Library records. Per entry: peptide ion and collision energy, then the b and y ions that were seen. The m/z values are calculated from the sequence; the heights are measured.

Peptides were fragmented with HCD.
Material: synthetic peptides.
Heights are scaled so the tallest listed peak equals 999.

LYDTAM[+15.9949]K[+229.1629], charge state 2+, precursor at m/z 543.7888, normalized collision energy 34
277.155;450 b2+, 348.202;180 y4++, 376.276;719 y1+,
392.182;390 b3+, 405.715;100 y5++, 487.247;170 y6++,
493.229;100 b4+, 523.311;999 y2+, 564.266;40 b5+,
594.348;689 y3+, 695.396;460 y4+, 810.423;879 y5+,
973.486;50 y6+

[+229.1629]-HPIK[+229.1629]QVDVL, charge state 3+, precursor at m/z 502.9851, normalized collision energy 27
132.102;102 y1+, 231.170;102 y2+, 289.187;41 b3++,
367.229;285 b1+, 467.816;204 b4++, 531.845;184 b5++,
570.863;102 y8++, 581.379;224 b6++, 638.893;999 b7++,
688.427;285 b8++, 930.582;41 y6+

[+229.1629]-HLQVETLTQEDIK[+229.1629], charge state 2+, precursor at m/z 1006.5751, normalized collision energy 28
367.229;599 b1+, 376.276;450 y1+, 480.313;519 b2+,
489.360;999 y2+, 604.387;180 y3+, 608.372;420 b3+,
707.440;400 b4+, 733.429;90 y4+, 836.483;310 b5+,
861.488;100 y5+, 937.530;160 b6+, 962.536;370 y6+,
1050.615;230 b7+, 1075.620;130 y7+, 1151.662;80 b8+,
1176.667;170 y8+, 1305.710;340 y9+, 1404.778;190 y10+,
1408.763;100 b10+, 1523.790;480 b11+, 1532.837;220 y11+,
1645.921;230 y12+

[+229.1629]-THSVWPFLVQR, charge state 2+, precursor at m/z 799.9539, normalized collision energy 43
175.119;749 y1+, 303.178;80 y2+, 331.218;999 b1+,
402.246;70 y3+, 420.732;90 b5++, 468.277;240 b2+,
469.258;270 b6++, 555.309;450 b3+, 654.377;290 b4+,
662.398;40 y5+, 759.451;440 y6+, 840.457;160 b5+,
945.531;140 y7+, 1044.599;70 y8+, 1131.631;120 y9+,
1268.690;40 y10+

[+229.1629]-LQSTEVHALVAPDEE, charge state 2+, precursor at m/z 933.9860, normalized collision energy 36
148.060;20 y1+, 277.103;20 y2+, 343.254;50 b1+,
392.130;30 y3+, 471.313;40 b2+, 489.183;250 y4+,
512.785;999 b7++, 548.303;899 b8++, 558.345;30 b3+,
560.220;90 y5+, 604.845;230 b9++, 654.380;50 b10++,
659.393;50 b4+, 689.898;20 b11++, 788.435;380 b5+,
887.504;589 b6+, 1024.562;110 b7+, 1095.600;80 b8+,
1208.684;40 b9+, 1307.752;20 b10+

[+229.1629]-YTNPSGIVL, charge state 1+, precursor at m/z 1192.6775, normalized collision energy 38
231.170;40 y2+, 393.234;759 b1+, 494.281;579 b2+,
585.361;50 y6+, 608.324;999 b3+, 705.377;120 b4+,
792.409;220 b5+, 849.430;569 b6+, 962.514;230 b7+,
1061.583;70 b8+

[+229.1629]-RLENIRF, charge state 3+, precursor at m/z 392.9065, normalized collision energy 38
166.086;140 y1+, 193.639;330 b1++, 314.703;390 b3++,
322.187;270 y2+, 371.724;999 b4++, 428.266;110 b5++,
435.271;200 y3+, 549.314;280 y4+, 628.398;110 b3+,
678.357;120 y5+, 742.441;120 b4+, 791.441;140 y6+

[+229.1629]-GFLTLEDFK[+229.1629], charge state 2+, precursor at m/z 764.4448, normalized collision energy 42
287.192;729 b1+, 376.276;500 y1+, 434.260;999 b2+,
523.344;979 y2+, 547.344;519 b3+, 638.371;230 y3+,
648.392;500 b4+, 761.476;140 b5+, 767.414;150 y4+,
880.498;90 y5+, 890.518;120 b6+, 981.545;90 y6+,
1005.545;240 b7+, 1094.630;30 y7+, 1152.614;20 b8+

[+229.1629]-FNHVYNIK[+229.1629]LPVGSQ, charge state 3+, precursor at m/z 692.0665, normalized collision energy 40
147.076;380 y1+, 234.108;110 y2+, 291.130;90 y3+,
314.674;979 b3++, 364.208;440 b4++, 377.239;160 b1+,
390.198;50 y4+, 445.740;140 b5++, 487.251;280 y5+,
491.282;999 b2+, 502.761;290 b6++, 559.303;40 b7++,
600.335;390 y6+, 628.340;969 b3+, 723.930;130 y11++,
727.409;250 b4+, 737.932;330 b8++, 794.474;60 b9++,
890.472;50 b5+, 957.593;60 y7+, 1004.515;100 b6+,
1070.677;20 y8+, 1117.599;50 b7+, 1184.720;20 y9+

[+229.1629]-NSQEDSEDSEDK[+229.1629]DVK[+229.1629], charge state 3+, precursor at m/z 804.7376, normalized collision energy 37
344.213;140 b1+, 376.276;170 y1+, 431.245;80 b2+,
474.318;350 y4++, 475.344;250 y2+, 531.832;60 y5++,
639.869;330 y7++, 688.346;80 b4+, 697.382;80 y8++,
803.373;210 b5+, 805.420;999 y10++, 927.454;50 y12++,
969.434;170 b13++, 991.484;50 y13++, 1019.448;30 b7+,
1035.000;40 y14++, 1134.475;210 b8+, 1465.576;80 b11+

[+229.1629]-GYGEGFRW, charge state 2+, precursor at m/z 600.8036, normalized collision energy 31
205.097;120 y1+, 287.192;60 b1+, 361.198;30 y2+,
450.255;50 b2+, 498.759;380 b7++, 507.276;150 b3+,
508.267;999 y3+, 565.288;290 y4+, 636.319;330 b4+,
693.341;320 b5+, 694.331;50 y5+, 751.352;100 y6+,
840.409;250 b6+, 914.416;100 y7+

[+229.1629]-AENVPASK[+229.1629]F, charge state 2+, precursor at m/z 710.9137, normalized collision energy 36
301.207;130 b1+, 389.737;10 y5++, 430.250;190 b2+,
523.344;80 y2+, 544.293;599 b3+, 610.376;120 y3+,
628.374;100 b8++, 643.361;500 b4+, 681.413;60 y4+,
740.414;30 b5+, 778.466;999 y5+, 811.451;70 b6+,
877.534;90 y6+, 898.483;40 b7+, 991.577;90 y7+,
1120.620;90 y8+

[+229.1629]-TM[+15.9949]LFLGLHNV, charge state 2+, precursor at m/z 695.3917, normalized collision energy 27
232.129;110 y2+, 331.218;20 b1+, 369.188;490 y3+,
482.272;40 y4+, 539.294;110 y5+, 579.831;959 b8++,
591.337;40 b3+, 636.852;999 b9++, 652.378;50 y6+,
738.406;90 b4+, 799.446;20 y7+, 851.490;110 b5+,
908.511;170 b6+, 1021.595;519 b7+, 1158.654;40 b8+

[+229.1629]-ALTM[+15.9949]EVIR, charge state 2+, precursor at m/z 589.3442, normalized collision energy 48
175.119;999 y1+, 288.203;70 y2+, 301.207;490 b1+,
387.271;190 y3+, 414.291;230 b2+, 515.339;280 b3+,
516.314;90 y4+, 662.374;40 b4+, 791.417;40 b5+